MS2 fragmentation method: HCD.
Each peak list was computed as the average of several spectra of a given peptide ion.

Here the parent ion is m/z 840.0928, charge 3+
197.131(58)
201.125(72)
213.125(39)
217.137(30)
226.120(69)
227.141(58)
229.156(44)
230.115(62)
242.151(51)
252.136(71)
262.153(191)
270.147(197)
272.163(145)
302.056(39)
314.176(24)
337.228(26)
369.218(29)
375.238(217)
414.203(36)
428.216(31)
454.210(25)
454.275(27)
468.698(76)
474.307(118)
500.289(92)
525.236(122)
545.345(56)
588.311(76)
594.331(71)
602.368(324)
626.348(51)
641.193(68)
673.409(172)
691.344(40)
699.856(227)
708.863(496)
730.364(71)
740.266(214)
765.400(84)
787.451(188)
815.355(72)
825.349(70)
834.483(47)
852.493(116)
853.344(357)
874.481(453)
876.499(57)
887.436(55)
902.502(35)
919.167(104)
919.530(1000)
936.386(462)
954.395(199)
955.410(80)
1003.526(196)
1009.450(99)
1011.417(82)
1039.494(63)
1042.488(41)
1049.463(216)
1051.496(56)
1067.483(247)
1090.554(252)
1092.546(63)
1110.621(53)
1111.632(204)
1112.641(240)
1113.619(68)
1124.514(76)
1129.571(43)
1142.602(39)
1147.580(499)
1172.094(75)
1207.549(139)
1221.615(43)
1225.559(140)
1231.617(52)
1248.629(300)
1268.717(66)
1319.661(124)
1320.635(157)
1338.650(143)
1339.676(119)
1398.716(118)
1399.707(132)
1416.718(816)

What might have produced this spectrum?
SAIPM[Oxidation]GCVLTLPATGSESNAGAVISR (prob. 0.99)

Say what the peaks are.
262.153 y2 | 375.238 y3 | 474.307 y4 | 545.345 y5 | 602.368 y6 | 673.409 y7 | 787.451 y8 | 874.481 y9 | 1003.526 y10 | 1090.554 y11 | 1147.580 y12 | 1248.629 y13 | 1319.661 y14 | 1416.718 y15 | 708.863 y15^2 | 765.400 y16^2 | 272.163 b3 | 369.218 b4 | 1129.571 y12-H2O | 1398.716 y15-H2O | 699.856 y15-H2O^2 | 1172.094 y24-NH3^2 | 201.125 int. IS | 230.115 int. ATG | 252.136 int. PAT-H2O | 270.147 int. PAT | 414.203 int. PATGS | 1399.707 y15-H2O M+1

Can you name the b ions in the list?
b3 and b4.

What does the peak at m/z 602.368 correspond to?
Identity of m/z 602.368: y6 - the last 6 residues (GAVISR), charge 1+.

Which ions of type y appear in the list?
y2, y3, y4, y5, y6, y7, y8, y9, y10, y11, y12, y13, y14, y15 and y16.